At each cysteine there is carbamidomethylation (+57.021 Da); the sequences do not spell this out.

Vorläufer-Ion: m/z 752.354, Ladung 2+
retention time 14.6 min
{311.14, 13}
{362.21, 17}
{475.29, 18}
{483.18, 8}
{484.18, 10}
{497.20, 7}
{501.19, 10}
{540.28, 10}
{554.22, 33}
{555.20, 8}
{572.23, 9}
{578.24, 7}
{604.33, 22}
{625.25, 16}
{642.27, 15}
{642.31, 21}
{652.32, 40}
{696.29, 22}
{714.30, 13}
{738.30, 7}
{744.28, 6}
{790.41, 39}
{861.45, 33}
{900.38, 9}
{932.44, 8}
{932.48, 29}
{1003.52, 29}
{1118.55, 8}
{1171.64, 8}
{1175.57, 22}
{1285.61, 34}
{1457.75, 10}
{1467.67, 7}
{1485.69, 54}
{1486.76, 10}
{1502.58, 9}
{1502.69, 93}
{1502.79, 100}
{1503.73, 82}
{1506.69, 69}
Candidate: EAQGDAAAWELTNK
Confidence: 99%
Calculated mass: 1502.7001 Da
Explained intensity: 45%
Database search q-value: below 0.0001
Protein match: Probable lipid II flippase MurJ (murJ, B2ULM3)
Position in protein: 73-86
Species: Akkermansia muciniphila
Neutral mass: 1502.693 Da
Order not shown by the fragments: E1-A2, T12-K14
Marked peaks: 311.14 b3-H2O, 362.21 y3, 475.29 y4, 483.18 b5-H2O, 501.19 b5, 554.22 b6-H2O, 555.20 b6-NH3, 572.23 b6, 604.33 y5, 625.25 b7-H2O, 652.32 y12^2, 696.29 b8-H2O, 714.30 b8, 790.41 y6, 861.45 y7, 900.38 b9, 932.48 y8, 1003.52 y9, 1118.55 y10, 1175.57 y11, 1285.61 y12-H2O

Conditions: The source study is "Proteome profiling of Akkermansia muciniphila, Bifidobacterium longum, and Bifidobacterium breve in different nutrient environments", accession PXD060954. Sample from Akkermansia muciniphila ATCC BAA-835. Recorded for this sample: strain: ATCC BAA-835; treatment: monoculture; medium: BHI base medium; material: cell pellet; time: 24 h. The digest was prepared with trypsin. Spectrometer: timsTOF Pro.